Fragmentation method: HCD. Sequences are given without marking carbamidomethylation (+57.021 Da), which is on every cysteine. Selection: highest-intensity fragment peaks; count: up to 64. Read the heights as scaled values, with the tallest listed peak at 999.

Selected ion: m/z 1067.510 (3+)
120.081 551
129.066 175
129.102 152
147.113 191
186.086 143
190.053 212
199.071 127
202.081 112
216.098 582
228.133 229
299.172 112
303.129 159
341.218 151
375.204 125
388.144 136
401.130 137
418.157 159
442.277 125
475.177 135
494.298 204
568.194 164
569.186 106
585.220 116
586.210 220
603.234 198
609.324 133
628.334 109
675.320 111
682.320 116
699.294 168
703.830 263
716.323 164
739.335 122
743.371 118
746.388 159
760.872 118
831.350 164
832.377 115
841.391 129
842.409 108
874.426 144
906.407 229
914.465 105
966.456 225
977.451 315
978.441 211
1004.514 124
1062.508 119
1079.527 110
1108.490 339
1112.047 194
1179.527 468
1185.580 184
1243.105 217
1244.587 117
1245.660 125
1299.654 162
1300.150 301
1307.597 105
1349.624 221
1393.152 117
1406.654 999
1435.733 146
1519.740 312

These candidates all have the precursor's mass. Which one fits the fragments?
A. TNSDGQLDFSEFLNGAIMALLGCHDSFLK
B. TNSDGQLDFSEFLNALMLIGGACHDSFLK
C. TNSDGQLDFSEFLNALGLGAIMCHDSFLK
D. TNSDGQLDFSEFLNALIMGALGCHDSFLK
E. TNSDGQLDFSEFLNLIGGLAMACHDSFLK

TNSDGQLDFSEFLNLIGGLAMACHDSFLK, listed as E. Count of matched b and y ions: 16 for A, 17 for B, 16 for C, 16 for D and 24 for E.

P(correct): 0.99
Marked peaks:
m/z 1406.654: y13
m/z 216.098: b2
m/z 120.081: imm(F)
m/z 1179.527: y10
m/z 1108.490: y9
m/z 977.451: y8
m/z 1519.740: y14
m/z 1300.150: y23 2+ M+1
m/z 703.830: y13 2+
m/z 228.133: LN internal
m/z 906.407: y7
m/z 1349.624: y12
m/z 586.210: b6-NH3
m/z 1243.105: y22 2+
m/z 494.298: y4
m/z 603.234: b6
m/z 1112.047: y20 2+
m/z 147.113: y1
m/z 1185.580: y21 2+
m/z 699.294: b7-NH3
m/z 716.323: b7
m/z 831.350: b8
m/z 1299.654: y23 2+
m/z 303.129: b3
m/z 746.388: y6
m/z 418.157: b4
m/z 129.102: y1-H2O
m/z 341.218: LNL internal
m/z 186.086: GQ internal
m/z 401.130: b4-NH3
m/z 388.144: SDGQ internal
m/z 475.177: b5
m/z 609.324: y5
m/z 199.071: b2-NH3
m/z 375.204: FLN internal
m/z 585.220: b6-H2O
m/z 202.081: NS internal
m/z 299.172: GQL internal
m/z 675.320: y12 2+